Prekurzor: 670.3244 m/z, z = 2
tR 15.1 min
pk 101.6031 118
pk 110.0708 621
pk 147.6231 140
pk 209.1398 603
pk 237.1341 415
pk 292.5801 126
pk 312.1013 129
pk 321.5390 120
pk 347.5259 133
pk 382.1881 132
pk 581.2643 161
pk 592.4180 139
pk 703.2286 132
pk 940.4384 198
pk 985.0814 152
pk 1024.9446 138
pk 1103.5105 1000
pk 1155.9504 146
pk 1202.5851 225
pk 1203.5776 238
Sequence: HVYENVPYYR
Probability correct: 90%
Formula: C63H86N16O17; Error: -1.1 ppm; Bonds covered: 3 of 9; From protein: Phenylacetate-coenzyme A ligase (CPZ25_016755, A0A4P9CBC2); Observed mass: 1338.634 Da
Peaks accounted for: 110.07 = imm H | 209.14 = a2 | 237.13 = b2 | 382.19 = b3-H2O | 581.26 = y4-NH3 | 940.44 = y7 | 1103.51 = y8 | 1202.59 = y9

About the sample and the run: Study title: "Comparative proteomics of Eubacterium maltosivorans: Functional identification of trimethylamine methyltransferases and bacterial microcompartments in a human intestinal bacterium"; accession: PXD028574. Organism of origin: Eubacterium maltosivorans. Cell pellets were sonicated, reduced (DTT), denatured (urea), alkylated (acrylamide), cleaned up by PAC on speedbeads, trypsin-digested overnight; peptides analysed by nanoLC-MS/MS on an Orbitrap Exploris 480. Experimental condition: material: cells; medium: basal medium with 2.5 g/L peptone and 2.5 g/L yeast extract; time: late exponential phase. Digested with trypsin. Instrument and fragmentation method: Orbitrap Exploris 480, HCD.